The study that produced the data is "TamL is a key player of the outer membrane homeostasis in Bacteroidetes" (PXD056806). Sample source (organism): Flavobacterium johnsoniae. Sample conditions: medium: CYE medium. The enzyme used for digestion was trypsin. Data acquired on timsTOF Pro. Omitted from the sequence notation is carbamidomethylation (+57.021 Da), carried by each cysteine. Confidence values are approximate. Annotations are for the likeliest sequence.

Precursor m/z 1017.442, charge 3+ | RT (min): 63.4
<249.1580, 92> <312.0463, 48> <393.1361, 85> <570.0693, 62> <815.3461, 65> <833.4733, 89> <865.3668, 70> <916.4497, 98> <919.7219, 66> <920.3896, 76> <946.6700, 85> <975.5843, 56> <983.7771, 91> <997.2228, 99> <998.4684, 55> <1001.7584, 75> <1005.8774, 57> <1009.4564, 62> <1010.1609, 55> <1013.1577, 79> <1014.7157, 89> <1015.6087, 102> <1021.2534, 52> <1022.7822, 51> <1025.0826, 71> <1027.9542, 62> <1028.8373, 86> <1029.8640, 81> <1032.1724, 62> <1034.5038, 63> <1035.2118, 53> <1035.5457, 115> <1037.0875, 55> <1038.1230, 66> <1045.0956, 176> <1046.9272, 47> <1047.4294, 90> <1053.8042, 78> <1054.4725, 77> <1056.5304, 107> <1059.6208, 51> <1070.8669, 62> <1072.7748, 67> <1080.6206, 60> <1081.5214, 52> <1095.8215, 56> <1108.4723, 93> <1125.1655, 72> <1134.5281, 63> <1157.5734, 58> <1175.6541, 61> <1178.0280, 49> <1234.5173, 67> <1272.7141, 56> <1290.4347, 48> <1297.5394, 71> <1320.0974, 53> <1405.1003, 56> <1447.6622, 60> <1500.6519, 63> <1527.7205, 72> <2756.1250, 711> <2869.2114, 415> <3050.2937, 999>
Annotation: 1108.4723: y18²⁺, 1500.6519: b13, 1046.9272: b18²⁺, 2756.1250: b23, 2869.2114: b24, 3050.2937: prec, 1047.4294: b18²⁺ iso1
Proposed sequence: EYDNTIVGSKDDYNEMM(ox)ANKEEYIY, probability 0.30; alternatively EYDNTIVGSKDDYNEM(ox)MANKEEYIY, probability 0.25
Same sequence; the site is what is uncertain.
Precursor neutral mass: 3049.304 Da